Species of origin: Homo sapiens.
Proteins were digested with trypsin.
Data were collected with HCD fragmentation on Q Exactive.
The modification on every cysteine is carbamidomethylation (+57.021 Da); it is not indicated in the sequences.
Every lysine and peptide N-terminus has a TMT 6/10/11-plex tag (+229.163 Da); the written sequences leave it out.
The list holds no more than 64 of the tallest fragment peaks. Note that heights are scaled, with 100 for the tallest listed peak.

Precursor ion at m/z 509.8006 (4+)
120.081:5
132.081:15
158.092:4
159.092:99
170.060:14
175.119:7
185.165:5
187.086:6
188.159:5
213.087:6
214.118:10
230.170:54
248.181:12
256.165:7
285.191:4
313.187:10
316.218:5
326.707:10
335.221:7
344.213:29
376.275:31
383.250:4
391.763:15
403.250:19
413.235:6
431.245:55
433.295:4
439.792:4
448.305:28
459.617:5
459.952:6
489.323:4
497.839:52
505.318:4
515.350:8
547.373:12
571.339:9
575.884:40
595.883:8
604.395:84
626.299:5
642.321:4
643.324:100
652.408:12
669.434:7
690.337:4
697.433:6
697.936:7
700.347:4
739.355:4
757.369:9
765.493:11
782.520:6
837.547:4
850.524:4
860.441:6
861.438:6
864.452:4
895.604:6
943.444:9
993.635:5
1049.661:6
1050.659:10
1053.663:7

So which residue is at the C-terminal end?
Lysine, written K.

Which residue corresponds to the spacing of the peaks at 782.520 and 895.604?
Gap 113.084: leucine or isoleucine (L/I), residue mass 113.084.

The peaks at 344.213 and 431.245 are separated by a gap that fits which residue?
The observed gap, 87.032, agrees with the residue mass of serine (S), 87.032.

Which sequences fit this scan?
NSPDWGGVVILHRK
Posterior probability: 99%

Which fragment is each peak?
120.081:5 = ?
132.081:15 = ?
158.092:4 = ?
159.092:99 = immonium W
170.060:14 = ?
175.119:7 = ?
185.165:5 = ?
187.086:6 = ?
188.159:5 = ?
213.087:6 = PD internal
214.118:10 = GGV internal
230.170:54 = tag ion
248.181:12 = ?
256.165:7 = GVV internal
285.191:4 = ?
313.187:10 = GGVV internal
316.218:5 = a1
326.707:10 = y3-NH3++
335.221:7 = y3++
344.213:29 = b1
376.275:31 = y1
383.250:4 = y4-NH3++
391.763:15 = y4++
403.250:19 = a2
413.235:6 = b2-H2O
431.245:55 = b2
433.295:4 = ?
439.792:4 = y5-NH3++
448.305:28 = y5++
459.617:5 = ?
459.952:6 = ?
489.323:4 = y6-NH3++
497.839:52 = y6++
505.318:4 = ?
515.350:8 = y2-NH3
547.373:12 = y7++
571.339:9 = ?
575.884:40 = y8++
595.883:8 = y9-NH3++
604.395:84 = y9++
626.299:5 = b4-NH3
642.321:4 = ?
643.324:100 = b4
652.408:12 = y3-NH3
669.434:7 = y3
690.337:4 = ?
697.433:6 = y10++
697.936:7 = y10++ isotope
700.347:4 = ?
739.355:4 = ?
757.369:9 = ?
765.493:11 = y4-NH3
782.520:6 = y4
837.547:4 = ?
850.524:4 = ?
860.441:6 = ?
861.438:6 = ?
864.452:4 = ?
895.604:6 = y5
943.444:9 = b7
993.635:5 = ?
1049.661:6 = ?
1050.659:10 = ?
1053.663:7 = ?